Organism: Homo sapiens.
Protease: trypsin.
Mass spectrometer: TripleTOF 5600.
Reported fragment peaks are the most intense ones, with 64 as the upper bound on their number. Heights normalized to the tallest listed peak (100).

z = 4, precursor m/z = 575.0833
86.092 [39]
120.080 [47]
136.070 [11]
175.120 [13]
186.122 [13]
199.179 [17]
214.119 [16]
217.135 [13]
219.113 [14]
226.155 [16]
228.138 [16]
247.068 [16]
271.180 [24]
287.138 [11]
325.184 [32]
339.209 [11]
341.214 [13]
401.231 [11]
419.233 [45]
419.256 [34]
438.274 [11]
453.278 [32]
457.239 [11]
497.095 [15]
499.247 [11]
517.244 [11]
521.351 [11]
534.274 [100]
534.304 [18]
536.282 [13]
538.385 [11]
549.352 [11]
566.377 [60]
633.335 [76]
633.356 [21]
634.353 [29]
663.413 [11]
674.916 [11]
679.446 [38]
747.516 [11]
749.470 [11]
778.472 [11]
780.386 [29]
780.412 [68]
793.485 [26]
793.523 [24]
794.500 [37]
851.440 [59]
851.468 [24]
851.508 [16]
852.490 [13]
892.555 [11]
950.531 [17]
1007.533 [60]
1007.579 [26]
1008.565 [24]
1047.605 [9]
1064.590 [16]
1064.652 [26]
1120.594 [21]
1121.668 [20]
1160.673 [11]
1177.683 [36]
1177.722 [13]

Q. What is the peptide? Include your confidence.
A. KPNLILNVDGLIGVAFVDMLR (very high)

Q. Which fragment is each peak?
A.
534.274: y4
633.335: y5
780.412: y6
566.377: b5
1007.533: y9
851.440: y7
120.080: imm. F
419.233: y3
679.446: b6
1177.683: b11
325.184: int(PNL)
453.278: b4
793.485: b7
1007.579: b9
271.180: y2-NH3
1120.594: y10
950.531: y8
214.119: int(NV)
226.155: b2
1064.590: b10
219.113: int(AF)
175.120: y1
186.122: int(NV-CO)
341.214: int(NLI)
438.274: b8-NH3^2
517.244: y4-NH3
401.231: y3-H2O
892.555: b8
1160.673: b11-NH3

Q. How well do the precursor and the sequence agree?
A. Calculated m/z: 575.0817; error: +2.8 ppm.

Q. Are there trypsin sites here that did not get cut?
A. No missed sites.